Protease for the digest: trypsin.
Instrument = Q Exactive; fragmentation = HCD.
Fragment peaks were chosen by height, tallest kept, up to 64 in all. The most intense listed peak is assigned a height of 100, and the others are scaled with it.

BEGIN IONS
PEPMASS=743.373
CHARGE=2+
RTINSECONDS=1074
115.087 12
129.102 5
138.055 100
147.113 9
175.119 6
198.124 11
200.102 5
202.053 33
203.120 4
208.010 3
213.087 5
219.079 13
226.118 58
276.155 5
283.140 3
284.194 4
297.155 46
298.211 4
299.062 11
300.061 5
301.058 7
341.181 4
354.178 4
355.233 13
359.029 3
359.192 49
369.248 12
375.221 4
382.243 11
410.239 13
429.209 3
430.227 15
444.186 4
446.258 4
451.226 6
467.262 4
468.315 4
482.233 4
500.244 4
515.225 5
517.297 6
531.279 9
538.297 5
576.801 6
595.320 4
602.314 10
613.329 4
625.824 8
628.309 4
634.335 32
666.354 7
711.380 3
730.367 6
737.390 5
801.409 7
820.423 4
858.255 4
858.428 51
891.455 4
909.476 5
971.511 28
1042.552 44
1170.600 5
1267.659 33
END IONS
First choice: AM(ox)PQAIGAQATAPDK
Estimated confidence: confident, 99%
Elemental formula: C62H104N18O22S; Explained intensity: 62%; Cleavages seen: 12 of 14; Measured neutral mass: 1484.731 Da
Explained peaks: [(147.113, "y1"), (359.192, "y3"), (430.227, "y4"), (531.279, "y5"), (602.314, "y6"), (730.367, "y7"), (801.409, "y8"), (858.428, "y9"), (971.511, "y10"), (1042.552, "y11"), (1170.600, "y12"), (1267.659, "y13"), (634.335, "y13^2"), (219.079, "b2"), (444.186, "b4"), (515.225, "b5"), (628.309, "b6"), (129.102, "y1-H2O"), (341.181, "y3-H2O"), (576.801, "y12-H2O^2"), (625.824, "y13-NH3^2"), (451.226, "b5-CH4SO"), (820.423, "b9-CH4SO"), (198.124, "int. PQ-CO"), (200.102, "int. QA"), (213.087, "int. PD"), (226.118, "int. PQ"), (297.155, "int. PQA"), (410.239, "int. PQAI"), (467.262, "int. PQAIG"), (538.297, "int. PQAIGA")]